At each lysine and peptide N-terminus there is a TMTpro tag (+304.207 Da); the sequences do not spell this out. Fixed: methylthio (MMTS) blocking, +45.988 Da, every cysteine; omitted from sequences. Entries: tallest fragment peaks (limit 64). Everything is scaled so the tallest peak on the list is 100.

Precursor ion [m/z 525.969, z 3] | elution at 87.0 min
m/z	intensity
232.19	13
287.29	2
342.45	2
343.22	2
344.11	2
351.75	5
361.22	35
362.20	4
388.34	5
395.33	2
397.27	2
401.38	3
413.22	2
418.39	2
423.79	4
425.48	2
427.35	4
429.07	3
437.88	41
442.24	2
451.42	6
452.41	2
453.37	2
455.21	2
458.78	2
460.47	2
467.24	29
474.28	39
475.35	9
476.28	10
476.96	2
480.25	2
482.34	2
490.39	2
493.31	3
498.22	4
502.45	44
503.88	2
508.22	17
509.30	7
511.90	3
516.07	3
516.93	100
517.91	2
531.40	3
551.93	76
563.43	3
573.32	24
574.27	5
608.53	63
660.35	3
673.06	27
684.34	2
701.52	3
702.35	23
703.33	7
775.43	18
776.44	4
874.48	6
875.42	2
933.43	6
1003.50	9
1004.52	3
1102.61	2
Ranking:
1) LLEDVEVLEGR (firm, 99%)
Chemical formula: C63[13C]7H119N15[15N]2O23
Intensity explained: 66%
Bonds covered: 10 of 10
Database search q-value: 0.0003
Protein: Striated muscle preferentially expressed protein kinase (SPEG, Q15772)
Protein's organism: Homo sapiens
Measured neutral mass: 1574.885 Da
Ion assignments:
232.19  y2 +GR
361.22  y3 +E
474.28  y4 +L
573.32  y5 +V
287.29  y5 2+
702.35  y6 +E
351.75  y6 2+
401.38  y7 2+ +V
418.39  b1 +L
531.40  b2 +L
660.35  b3 +E
775.43  b4 +D
874.48  b5 +V
437.88  b5 2+
1003.50  b6 +E
502.45  b6 2+
1102.61  b7 +V
551.93  b7 2+
608.53  b8 2+ +L
673.06  b9 2+ +E
701.52  b10 2+ +G
493.31  b6-H2O 2+
362.20  y3 isotope
475.35  y4 isotope
574.27  y5 isotope
703.33  y6 isotope
776.44  b4 isotope
875.42  b5 isotope
1004.52  b6 isotope

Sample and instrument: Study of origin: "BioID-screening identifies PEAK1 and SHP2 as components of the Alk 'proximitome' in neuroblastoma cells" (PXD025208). Derived from Homo sapiens. Conditions of this sample: strain: neuroblastoma cell line expressing inducible ALK-BirA*; material: cells; extract: streptavidin pull-down of biotinylated proteins. Digest: trypsin. Spectra were recorded on Orbitrap Fusion Lumos using CID fragmentation. The fragment scans are low resolution (about ±0.5 m/z).